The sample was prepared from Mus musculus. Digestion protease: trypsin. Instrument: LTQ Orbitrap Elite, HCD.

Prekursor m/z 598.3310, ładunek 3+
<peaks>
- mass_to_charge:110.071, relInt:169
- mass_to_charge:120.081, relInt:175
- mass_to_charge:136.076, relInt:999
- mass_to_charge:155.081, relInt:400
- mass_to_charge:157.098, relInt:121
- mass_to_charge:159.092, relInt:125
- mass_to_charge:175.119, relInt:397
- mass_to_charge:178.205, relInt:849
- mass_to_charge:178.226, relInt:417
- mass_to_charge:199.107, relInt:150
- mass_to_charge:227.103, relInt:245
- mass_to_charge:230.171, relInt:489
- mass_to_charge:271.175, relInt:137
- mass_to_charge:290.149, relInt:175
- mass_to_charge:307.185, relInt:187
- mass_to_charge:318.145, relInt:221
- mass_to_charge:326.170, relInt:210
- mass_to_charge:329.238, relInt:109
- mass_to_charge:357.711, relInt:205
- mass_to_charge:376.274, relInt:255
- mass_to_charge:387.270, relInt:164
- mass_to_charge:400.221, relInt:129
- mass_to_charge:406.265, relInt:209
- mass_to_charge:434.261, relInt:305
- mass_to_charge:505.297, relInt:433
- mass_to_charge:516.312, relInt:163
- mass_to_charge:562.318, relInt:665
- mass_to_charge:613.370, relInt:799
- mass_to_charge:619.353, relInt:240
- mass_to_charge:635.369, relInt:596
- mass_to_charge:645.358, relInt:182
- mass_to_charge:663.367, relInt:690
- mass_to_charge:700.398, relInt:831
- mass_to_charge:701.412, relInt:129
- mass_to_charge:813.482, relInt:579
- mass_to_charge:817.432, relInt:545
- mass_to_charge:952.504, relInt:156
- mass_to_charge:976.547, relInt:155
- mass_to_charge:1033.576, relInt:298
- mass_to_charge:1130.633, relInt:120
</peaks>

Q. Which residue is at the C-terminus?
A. Arginine, i.e. R.

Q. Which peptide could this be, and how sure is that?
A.
1. [TMT6plex]-GFAGTPGYLSPEVLR (confidence 0.99)

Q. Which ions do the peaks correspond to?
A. imm(F) at 120.081, imm(Y) at 136.076, int. PG at 155.081, y1 at 175.119, int. TP at 199.107, int. PE at 227.103, whole tag at 230.171, y2-NH3 at 271.175, y5^2+ at 307.185, int. PGY at 318.145, int. PEV at 326.170, y3 at 387.270, a2 at 406.265, b2 at 434.261, b3 at 505.297, y4 at 516.312, b4 at 562.318, y5 at 613.370, a5 at 635.369, b5-H2O at 645.358, b5 at 663.367, y6 at 700.398, y7 at 813.482, b7 at 817.432, y8 at 976.547, y9 at 1033.576, y10 at 1130.633

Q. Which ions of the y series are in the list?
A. y1, y3, y4, y5, y6, y7, y8, y9 and y10.

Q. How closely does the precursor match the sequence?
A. m/z calculated: 598.3314. Resulting error: -0.6 ppm.

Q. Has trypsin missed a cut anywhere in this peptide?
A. No, none.